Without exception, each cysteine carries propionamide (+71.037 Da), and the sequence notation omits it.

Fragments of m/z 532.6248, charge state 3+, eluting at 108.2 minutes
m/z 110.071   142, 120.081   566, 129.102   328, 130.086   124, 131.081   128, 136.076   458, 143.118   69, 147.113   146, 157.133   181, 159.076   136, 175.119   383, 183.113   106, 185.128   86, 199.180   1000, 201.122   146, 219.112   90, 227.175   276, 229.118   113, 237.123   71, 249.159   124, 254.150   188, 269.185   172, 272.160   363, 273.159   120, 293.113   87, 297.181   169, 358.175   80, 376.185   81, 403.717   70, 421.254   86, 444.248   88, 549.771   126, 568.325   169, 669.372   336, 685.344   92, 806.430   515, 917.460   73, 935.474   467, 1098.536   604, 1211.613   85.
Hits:
1) ILSAIYEHTFFVR	very strong, 99%
Chemical formula: C77H114N18O19; Calculated monoisotopic mass: 1594.8508 Da; Mass error: +1.1 ppm; Matched intensity: 79%; Bond coverage: 9 of 12; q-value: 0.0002; Observed mass: 1594.853 Da
Assignments:
H immonium	110.071
F immonium	120.081
int(SA-CO)	131.081
Y immonium	136.076
int(AI-CO)	157.133
int(SA)	159.076
y1	175.119
int(LS-H2O)	183.113
int(AI)	185.128
a2	199.180
int(LS)	201.122
b2	227.175
int(LSA-H2O)	254.150
int(LSA)	272.160
int(YE)	293.113
y6(2+)	403.717
y3	421.254
y8(2+)	549.771
y4	568.325
y5	669.372
y11(2+)	685.344
y6	806.430
y7-H2O	917.460
y7	935.474
y8	1098.536
y9	1211.613

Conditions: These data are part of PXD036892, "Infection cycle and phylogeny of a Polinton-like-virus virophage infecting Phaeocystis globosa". Conditions of this sample: method: Q Exactive HF. The protease here was trypsin. How were the ions fragmented? By HCD.